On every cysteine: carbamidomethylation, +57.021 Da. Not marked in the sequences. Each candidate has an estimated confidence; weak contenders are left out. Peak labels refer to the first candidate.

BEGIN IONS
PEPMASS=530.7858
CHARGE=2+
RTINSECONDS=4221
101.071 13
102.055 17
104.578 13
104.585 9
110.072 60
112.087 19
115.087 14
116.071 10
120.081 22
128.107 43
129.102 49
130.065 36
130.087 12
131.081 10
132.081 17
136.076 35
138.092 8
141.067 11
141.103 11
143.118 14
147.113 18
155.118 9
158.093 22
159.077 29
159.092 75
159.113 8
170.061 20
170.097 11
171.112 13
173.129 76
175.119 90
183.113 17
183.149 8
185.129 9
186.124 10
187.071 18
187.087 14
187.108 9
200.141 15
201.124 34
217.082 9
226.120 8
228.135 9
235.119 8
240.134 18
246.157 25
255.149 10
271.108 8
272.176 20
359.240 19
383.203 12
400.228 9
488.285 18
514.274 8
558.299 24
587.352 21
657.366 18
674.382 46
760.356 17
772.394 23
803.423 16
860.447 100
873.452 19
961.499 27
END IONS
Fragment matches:
imm E	102.055
imm R-NH3	112.087
y1-NH3	158.093
a2	173.129
y1	175.119
b2-H2O	183.113
b2	201.124
b3-H2O	240.134
y2	246.157
y3	359.240
y4	488.285
y5	587.352
y6-NH3	657.366
y6	674.382
y7	803.423
y8	860.447
y9	961.499
Match: VTGESVEIAR (near certain)
Mods: none
Molecular formula: C44H77N13O17
Measured neutral mass: 1059.557 Da
Order taken from the database: none

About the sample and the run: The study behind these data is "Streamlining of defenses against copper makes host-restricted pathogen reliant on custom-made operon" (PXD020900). organism=Bordetella bronchiseptica. Sample details: material: cells; medium: Stainer-Scholte medium. Peptides were generated by digestion with trypsin. MS/MS acquired on Q Exactive.